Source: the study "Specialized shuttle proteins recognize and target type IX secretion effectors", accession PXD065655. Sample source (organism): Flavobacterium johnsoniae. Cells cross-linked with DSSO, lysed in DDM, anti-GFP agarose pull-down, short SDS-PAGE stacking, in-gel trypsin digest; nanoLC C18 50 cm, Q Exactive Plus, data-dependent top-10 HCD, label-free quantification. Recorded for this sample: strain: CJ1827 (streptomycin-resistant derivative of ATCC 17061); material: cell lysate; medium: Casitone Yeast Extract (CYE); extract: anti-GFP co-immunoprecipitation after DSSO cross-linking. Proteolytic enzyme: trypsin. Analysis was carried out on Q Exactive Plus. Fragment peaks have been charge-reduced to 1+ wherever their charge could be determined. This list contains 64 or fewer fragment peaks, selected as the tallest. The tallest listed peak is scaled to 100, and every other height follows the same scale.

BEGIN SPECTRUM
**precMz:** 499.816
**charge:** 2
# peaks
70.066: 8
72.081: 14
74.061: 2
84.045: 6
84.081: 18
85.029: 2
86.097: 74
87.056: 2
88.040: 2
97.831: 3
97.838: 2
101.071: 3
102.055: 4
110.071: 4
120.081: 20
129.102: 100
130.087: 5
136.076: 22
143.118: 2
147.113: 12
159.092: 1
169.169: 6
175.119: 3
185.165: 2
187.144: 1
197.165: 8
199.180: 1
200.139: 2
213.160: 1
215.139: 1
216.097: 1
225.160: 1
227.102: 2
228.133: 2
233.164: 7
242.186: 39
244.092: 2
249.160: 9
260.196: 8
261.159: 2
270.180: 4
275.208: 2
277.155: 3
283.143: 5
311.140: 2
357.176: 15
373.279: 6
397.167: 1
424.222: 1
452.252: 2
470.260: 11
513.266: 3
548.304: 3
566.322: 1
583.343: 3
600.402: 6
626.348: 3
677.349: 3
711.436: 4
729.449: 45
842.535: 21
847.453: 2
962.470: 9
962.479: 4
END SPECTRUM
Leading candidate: [Carbamidomethyl]-VIENIILK
Estimated confidence: 45%
Could also be: [Carbamidomethyl]-VIENLILK, 45%
Leucine and isoleucine cannot be told apart here.
Neutral mass: 997.617 Da
Peak identities under the best match: immonium V (72.081); immonium E-18 (84.045); immonium K-17 (84.081); immonium L/I (86.097); immonium N (87.056); immonium E (102.055); a1 (129.102); y1-17 (130.087); y1 (147.113); NI-28 internal (200.139); EN-28 internal (216.097); NI internal (228.133); a2 (242.186); EN internal (244.092); y2 (260.196); b2 (270.180); IEN internal (357.176); y3 (373.279); IENI internal (470.260); b4 (513.266); y5 (600.402); b5 (626.348); y6-18 (711.436); y6 (729.449); y7 (842.535)